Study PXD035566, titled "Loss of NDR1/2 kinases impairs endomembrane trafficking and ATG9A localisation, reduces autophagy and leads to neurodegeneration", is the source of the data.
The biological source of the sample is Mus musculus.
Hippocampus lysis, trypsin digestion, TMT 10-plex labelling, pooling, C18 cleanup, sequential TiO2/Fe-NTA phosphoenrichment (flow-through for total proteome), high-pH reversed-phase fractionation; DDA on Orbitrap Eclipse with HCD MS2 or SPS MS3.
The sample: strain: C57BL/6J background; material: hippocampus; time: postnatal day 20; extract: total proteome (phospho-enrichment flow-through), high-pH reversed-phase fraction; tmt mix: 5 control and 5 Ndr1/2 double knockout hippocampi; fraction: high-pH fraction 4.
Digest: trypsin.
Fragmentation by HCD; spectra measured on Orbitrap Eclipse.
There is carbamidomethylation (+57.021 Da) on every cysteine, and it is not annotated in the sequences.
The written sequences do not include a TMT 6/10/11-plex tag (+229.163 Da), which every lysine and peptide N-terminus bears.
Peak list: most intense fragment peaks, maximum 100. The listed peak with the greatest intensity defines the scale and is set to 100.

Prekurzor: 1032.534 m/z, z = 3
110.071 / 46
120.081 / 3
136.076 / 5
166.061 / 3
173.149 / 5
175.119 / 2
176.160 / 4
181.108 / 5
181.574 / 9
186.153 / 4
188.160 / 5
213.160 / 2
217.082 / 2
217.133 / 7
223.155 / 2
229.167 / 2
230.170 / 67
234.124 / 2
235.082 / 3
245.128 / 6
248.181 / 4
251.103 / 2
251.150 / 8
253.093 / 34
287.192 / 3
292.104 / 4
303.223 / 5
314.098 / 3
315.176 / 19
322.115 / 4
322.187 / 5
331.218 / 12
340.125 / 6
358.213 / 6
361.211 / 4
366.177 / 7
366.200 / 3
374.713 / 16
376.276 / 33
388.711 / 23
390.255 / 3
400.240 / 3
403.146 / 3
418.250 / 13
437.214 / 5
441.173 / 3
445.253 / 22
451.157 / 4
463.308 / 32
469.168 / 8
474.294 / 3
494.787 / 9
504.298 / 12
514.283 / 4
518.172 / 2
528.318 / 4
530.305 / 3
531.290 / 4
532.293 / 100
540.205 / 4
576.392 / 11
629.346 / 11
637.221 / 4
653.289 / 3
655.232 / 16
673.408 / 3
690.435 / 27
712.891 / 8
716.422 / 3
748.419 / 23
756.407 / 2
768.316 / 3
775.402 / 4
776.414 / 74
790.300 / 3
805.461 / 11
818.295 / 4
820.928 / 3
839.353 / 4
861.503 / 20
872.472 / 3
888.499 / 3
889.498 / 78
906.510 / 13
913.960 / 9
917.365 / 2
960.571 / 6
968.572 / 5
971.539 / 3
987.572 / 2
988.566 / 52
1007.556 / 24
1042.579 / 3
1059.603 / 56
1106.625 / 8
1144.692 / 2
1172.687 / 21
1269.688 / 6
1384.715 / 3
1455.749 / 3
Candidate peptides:
* TSNPFLVAIHDSEADYVTTDNLSK (99%)
Mods: only the fixed ones
Chemical formula: C131[13C]8H217N31[15N]2O46
Bonds covered: 22 of 23
Protein's organism: Mus musculus
Ion assignments:
| m/z | ion |
|---|---|
| 376.276 | y1 |
| 463.308 | y2 |
| 576.392 | y3 |
| 690.435 | y4 |
| 805.461 | y5 |
| 906.510 | y6 |
| 1007.556 | y7 |
| 1106.625 | y8 |
| 1269.688 | y9 |
| 1384.715 | y10 |
| 1455.749 | y11 |
| 331.218 | b1 |
| 418.250 | b2 |
| 532.293 | b3 |
| 629.346 | b4 |
| 776.414 | b5 |
| 889.498 | b6 |
| 988.566 | b7 |
| 1059.603 | b8 |
| 1172.687 | b9 |
| 712.891 | b11++ |
| 756.407 | b12++ |
| 820.928 | b13++ |
| 913.960 | b15++ |
| 223.155 | y2-H2O++ |
| 673.408 | y4-NH3 |
| 888.499 | y6-H2O |
| 400.240 | b2-H2O |
| 514.283 | b3-H2O |
| 872.472 | b6-NH3 |
| 971.539 | b7-NH3 |
| 1042.579 | b8-NH3 |
| 303.223 | a1 |
| 390.255 | a2 |
| 504.298 | a3 |
| 748.419 | a5 |
| 861.503 | a6 |
| 960.571 | a7 |
| 1144.692 | a9 |
| 213.160 | internal-LV |
| 217.082 | internal-SE |
| 217.133 | internal-PF-CO |
| 245.128 | internal-PF |
| 251.150 | internal-IH |
| 253.093 | internal-HD |
| 322.115 | internal-HDS-H2O |
| 322.187 | internal-AIH |
| 340.125 | internal-HDS |
| 358.213 | internal-PFL |
| 366.177 | internal-IHD |
| 403.146 | internal-DSEA |
| 437.214 | internal-AIHD |
| 469.168 | internal-HDSE |
| 528.318 | internal-PFLVA |
| 110.071 | immonium H |
| 120.081 | immonium F |
| 136.076 | immonium Y |
| 230.170 | tag ion |